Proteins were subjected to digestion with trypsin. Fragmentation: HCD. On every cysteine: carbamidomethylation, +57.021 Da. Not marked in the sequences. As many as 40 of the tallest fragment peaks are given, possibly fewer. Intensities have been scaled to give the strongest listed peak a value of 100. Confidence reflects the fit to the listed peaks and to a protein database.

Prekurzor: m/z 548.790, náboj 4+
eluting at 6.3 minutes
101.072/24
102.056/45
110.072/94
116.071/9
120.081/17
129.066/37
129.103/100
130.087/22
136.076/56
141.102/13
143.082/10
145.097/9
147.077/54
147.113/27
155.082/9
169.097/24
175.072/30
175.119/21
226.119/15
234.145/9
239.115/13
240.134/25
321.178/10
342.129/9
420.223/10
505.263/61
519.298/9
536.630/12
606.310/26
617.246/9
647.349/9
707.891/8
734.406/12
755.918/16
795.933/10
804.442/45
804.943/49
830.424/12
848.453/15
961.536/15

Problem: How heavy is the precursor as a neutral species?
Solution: 2191.131 Da, which is the difference m/z − 1.00728 multiplied by 4.

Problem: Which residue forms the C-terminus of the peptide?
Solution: It is lysine (K).

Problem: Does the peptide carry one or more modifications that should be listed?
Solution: No modification to report.

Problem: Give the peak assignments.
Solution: 147.113 y1 +K | 234.145 y2 +S | 321.178 y3 +S | 505.263 y5 +PS | 606.310 y6 +T | 734.406 y7 +K | 848.453 y8 +N | 961.536 y9 +L | 755.918 y15^2 | 804.442 y16^2 +P | 536.630 y16^3 | 175.072 b2 +SS | 129.103 y1-H2O | 130.087 y1-NH3 | 795.933 y16-NH3^2 | 147.077 a2 | 141.102 int(PA-CO) | 155.082 int(PG) | 169.097 int(PA) | 226.119 int(GPA) | 239.115 int(TH) | 420.223 int(PPGPA) | 101.072 immonium Q | 110.072 immonium H | 804.943 y16^2 13C

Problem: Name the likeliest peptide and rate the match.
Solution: SSTATHPPGPAVQLNKTPSSSK [0.99]

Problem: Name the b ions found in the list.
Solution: b2.

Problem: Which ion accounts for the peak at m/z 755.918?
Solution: m/z 755.918, ion y15^2, the last 15 residues (PGPAVQLNKTPSSSK), charge 2+.